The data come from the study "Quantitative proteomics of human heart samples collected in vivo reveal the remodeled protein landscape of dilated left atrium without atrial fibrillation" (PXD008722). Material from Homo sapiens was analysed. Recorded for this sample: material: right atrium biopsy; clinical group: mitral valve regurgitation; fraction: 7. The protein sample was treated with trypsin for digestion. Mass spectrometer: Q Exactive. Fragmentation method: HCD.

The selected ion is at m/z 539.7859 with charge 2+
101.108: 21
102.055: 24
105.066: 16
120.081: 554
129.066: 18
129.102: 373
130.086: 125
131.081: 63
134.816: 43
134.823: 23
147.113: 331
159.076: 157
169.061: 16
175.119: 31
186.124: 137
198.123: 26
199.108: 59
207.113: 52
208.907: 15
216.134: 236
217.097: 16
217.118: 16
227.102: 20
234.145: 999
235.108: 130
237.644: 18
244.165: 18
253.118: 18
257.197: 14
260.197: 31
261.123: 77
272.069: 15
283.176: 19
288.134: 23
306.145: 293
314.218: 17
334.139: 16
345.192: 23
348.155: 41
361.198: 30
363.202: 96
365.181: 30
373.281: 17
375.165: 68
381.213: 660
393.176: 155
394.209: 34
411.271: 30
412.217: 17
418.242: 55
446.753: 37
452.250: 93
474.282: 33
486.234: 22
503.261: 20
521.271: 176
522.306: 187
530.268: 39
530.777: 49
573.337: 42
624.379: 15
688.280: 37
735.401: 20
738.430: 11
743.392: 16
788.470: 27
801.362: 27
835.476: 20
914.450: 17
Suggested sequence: EGGPNNHLLK, 0.99
Modifications: none | Chemical formula: C46H75N15O15 | Error: +0.5 ppm | Intensity explained: 22% | Backbone bonds with an ion: 7 of 9 | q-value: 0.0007 | Protein match: Carboxypeptidase E (CPE, P16870) | Location: 204-213 | Observed mass: 1077.557 Da | Order taken from the database: E1-G2, N6-H7
Peak annotations: 101.108 immonium K | 102.055 a1 | 129.102 y1-H2O | 130.086 y1-NH3 | 147.113 y1 | 159.076 a2 | 169.061 b2-H2O | 260.197 y2 | 373.281 y3 | 418.242 y7^2 | 446.753 y8^2 | 530.777 precursor-H2O^2 | 624.379 y5 | 688.280 b7-H2O | 738.430 y6 | 801.362 b8-H2O | 835.476 y7 | 914.450 b9-H2O